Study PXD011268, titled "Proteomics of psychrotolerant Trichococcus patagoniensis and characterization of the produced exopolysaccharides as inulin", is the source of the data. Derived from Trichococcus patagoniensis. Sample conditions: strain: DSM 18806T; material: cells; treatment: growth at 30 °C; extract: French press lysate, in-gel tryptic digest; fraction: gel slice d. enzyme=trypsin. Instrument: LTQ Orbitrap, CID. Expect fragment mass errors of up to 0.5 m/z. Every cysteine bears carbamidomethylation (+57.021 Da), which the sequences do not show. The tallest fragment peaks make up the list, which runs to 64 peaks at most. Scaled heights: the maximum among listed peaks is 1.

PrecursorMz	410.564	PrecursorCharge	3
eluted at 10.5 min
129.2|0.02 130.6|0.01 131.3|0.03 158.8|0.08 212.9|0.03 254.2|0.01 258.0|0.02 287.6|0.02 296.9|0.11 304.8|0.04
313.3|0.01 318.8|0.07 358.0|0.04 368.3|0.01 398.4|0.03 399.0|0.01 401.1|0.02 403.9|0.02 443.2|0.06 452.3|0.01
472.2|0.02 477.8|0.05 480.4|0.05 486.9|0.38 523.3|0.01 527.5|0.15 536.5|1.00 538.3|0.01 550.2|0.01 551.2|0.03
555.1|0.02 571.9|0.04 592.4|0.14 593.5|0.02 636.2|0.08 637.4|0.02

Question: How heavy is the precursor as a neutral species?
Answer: 1228.670 Da [(m/z − 1.00728) × 3].

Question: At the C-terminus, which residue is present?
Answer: The residue is lysine (K).

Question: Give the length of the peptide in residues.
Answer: 12 residues long.

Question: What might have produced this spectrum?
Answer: {"SAVSGGGRKPWK": "almost certain"}

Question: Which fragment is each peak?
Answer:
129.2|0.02 [none] 130.6|0.01 [none] 131.3|0.03 [none] 158.8|0.08 [none] 212.9|0.03 [none] 254.2|0.01 [none] 258.0|0.02 [none] 287.6|0.02 [none] 296.9|0.11 [none] 304.8|0.04 [none]
313.3|0.01 [none] 318.8|0.07 [none] 358.0|0.04 [none] 368.3|0.01 [none] 398.4|0.03 [none] 399.0|0.01 [none] 401.1|0.02 [none] 403.9|0.02 [none] 443.2|0.06 [y8++] 452.3|0.01 [none]
472.2|0.02 [none] 477.8|0.05 [y9-H2O++] 480.4|0.05 [none] 486.9|0.38 [y9++] 523.3|0.01 [none] 527.5|0.15 [y10-H2O++] 536.5|1.00 [y10++] 538.3|0.01 [none] 550.2|0.01 [none] 551.2|0.03 [none]
555.1|0.02 [none] 571.9|0.04 [y11++] 592.4|0.14 [none] 593.5|0.02 [none] 636.2|0.08 [none] 637.4|0.02 [none]

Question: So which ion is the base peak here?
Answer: The signal at m/z 536.5 is annotated y10++: the last 10 residues (VSGGGRKPWK), charge 2+.